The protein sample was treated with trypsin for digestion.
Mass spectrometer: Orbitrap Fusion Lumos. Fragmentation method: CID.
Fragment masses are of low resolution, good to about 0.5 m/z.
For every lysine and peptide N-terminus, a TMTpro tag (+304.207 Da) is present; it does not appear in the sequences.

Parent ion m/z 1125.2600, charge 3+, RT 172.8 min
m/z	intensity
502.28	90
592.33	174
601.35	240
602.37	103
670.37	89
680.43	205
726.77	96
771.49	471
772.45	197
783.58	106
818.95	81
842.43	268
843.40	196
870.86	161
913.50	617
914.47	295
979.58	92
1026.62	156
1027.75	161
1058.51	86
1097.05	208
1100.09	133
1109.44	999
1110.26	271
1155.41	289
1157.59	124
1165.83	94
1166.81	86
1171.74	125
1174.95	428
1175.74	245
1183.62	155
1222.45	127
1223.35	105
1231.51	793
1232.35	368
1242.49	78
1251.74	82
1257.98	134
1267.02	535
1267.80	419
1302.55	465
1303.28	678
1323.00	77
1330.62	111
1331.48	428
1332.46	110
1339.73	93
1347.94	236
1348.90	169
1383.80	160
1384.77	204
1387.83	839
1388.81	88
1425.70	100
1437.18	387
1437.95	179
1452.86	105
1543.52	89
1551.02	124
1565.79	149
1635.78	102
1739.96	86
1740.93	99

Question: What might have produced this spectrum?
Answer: ASEPGLAQLLVDQIYENAMIAAGLVDDPR
Posterior probability: 99%

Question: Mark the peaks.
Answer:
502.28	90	y4
592.33	174	b3
601.35	240	y5
602.37	103	y5 isotope
670.37	89	?
680.43	205	?
726.77	96	?
771.49	471	y7
772.45	197	y7 isotope
783.58	106	?
818.95	81	?
842.43	268	y8
843.40	196	?
870.86	161	b14++
913.50	617	y9
914.47	295	y9 isotope
979.58	92	?
1026.62	156	y10
1027.75	161	?
1058.51	86	b8
1097.05	208	?
1100.09	133	b18-H2O++
1109.44	999	b18++
1110.26	271	?
1155.41	289	?
1157.59	124	y11
1165.83	94	b19-H2O++
1166.81	86	?
1171.74	125	b9
1174.95	428	b19++
1175.74	245	?
1183.62	155	?
1222.45	127	b20-H2O++ or y22++
1223.35	105	?
1231.51	793	b20++
1232.35	368	?
1242.49	78	?
1251.74	82	?
1257.98	134	b21-H2O++ or y23++
1267.02	535	b21++
1267.80	419	?
1302.55	465	b22++
1303.28	678	?
1323.00	77	?
1330.62	111	b23++
1331.48	428	?
1332.46	110	?
1339.73	93	?
1347.94	236	?
1348.90	169	?
1383.80	160	b11
1384.77	204	?
1387.83	839	?
1388.81	88	?
1425.70	100	?
1437.18	387	b25++
1437.95	179	?
1452.86	105	?
1543.52	89	?
1551.02	124	?
1565.79	149	?
1635.78	102	?
1739.96	86	b14
1740.93	99	b14 isotope

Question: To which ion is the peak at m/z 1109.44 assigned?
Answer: At m/z 1109.44: b18++, corresponding to the first 18 residues (ASEPGLAQLLVDQIYENA), charge 2+.

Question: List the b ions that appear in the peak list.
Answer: b3, b8, b9, b11, b14, b18, b19, b20, b21, b22, b23 and b25.

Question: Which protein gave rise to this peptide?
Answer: Heat shock protein 75 kDa, mitochondrial (TRAP1, Q12931), residues 659 to 687.